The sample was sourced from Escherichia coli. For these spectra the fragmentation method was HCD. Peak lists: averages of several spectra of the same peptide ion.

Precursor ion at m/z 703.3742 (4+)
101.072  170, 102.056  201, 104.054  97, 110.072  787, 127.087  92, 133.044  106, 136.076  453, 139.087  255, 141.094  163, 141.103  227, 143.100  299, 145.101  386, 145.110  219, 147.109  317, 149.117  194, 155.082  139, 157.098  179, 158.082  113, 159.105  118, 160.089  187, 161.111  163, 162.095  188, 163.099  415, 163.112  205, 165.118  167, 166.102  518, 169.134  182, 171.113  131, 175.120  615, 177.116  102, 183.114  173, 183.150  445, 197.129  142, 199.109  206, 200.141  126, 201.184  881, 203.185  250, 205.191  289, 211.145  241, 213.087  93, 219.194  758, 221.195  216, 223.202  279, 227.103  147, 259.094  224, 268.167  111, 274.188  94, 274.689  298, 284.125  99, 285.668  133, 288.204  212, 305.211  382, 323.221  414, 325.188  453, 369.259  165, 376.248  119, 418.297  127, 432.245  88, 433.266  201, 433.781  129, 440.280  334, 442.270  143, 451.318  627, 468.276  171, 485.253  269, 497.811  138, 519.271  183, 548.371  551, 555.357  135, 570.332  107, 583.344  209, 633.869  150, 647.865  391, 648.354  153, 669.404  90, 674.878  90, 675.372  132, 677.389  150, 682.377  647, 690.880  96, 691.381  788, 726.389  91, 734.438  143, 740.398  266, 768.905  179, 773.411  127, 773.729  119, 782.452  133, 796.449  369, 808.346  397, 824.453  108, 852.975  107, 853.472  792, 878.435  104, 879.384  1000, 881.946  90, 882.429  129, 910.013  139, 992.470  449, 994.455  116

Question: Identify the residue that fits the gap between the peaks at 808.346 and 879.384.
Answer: For a gap of 71.038, the match is alanine (A), with residue mass 71.037.

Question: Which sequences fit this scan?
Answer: (itraq8)-K(itraq8)EQGNESPLNIIAC(cam)ENMVR
Chance of being right: 99%
Other possibilities: -

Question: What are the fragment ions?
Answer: 101.072 = Imm-Q, 102.056 = Imm-E, 104.054 = Imm-M, 133.044 = Imm-C(cam), 175.120 = y1+, 274.188 = y2+, 305.211 = intact tag, 325.188 = int. PLN, 369.259 = b1++, 433.781 = b2++, 497.811 = b3++, 519.271 = y4+, 583.344 = b5++, 647.865 = b6++, 682.377 = b7-H2O++, 691.381 = b7++, 796.449 = b9++, 808.346 = y6+, 853.472 = b10++, 879.384 = y7+, 910.013 = b11++, 992.470 = y8+

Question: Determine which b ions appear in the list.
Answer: b1, b2, b3, b5, b6, b7, b9, b10 and b11.

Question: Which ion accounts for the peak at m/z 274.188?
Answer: The ion y2+ accounts for m/z 274.188: the last 2 residues (VR), charge 1+.

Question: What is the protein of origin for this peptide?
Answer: Mannitol-1-phosphate 5-dehydrogenase (mtlD, P09424), residues 107 to 125.

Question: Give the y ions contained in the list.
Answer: y1, y2, y4, y6, y7 and y8.